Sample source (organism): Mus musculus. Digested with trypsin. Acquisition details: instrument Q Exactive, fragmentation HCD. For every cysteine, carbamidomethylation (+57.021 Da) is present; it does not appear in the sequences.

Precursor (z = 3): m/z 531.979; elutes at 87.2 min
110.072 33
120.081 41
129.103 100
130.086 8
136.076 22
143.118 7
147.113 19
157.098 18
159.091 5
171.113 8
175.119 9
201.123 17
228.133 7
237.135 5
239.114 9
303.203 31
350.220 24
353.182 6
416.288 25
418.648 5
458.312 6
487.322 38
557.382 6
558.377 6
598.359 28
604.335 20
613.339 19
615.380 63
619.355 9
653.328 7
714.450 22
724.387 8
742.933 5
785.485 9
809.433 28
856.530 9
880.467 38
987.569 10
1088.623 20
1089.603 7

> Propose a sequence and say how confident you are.
#1 GVIVHTMAAVQALGVK - 99%

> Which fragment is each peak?
y1 +K: 147.113
y3 +GV: 303.203
y4 +L: 416.288
y5 +A: 487.322
y6 +Q: 615.380
y7 +V: 714.450
y8 +A: 785.485
y9 +A: 856.530
y10 +M: 987.569
y11 +T: 1088.623
y12 2+ +H: 613.339
b2 +GV: 157.098
b8: 809.433
b9 +A: 880.467
y1-NH3: 130.086
y6-NH3: 598.359
y12-H2O 2+: 604.335
b11-H2O: 1089.603
a2: 129.103
internal-AV-CO: 143.118
internal-AV: 171.113
internal-VQ: 228.133
internal-VH: 237.135
internal-HT: 239.114
internal-IVH: 350.220
immonium H: 110.072

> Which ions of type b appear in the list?
b2, b8 and b9.

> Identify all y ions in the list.
y1, y3, y4, y5, y6, y7, y8, y9, y10, y11 and y12.

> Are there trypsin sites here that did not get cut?
None.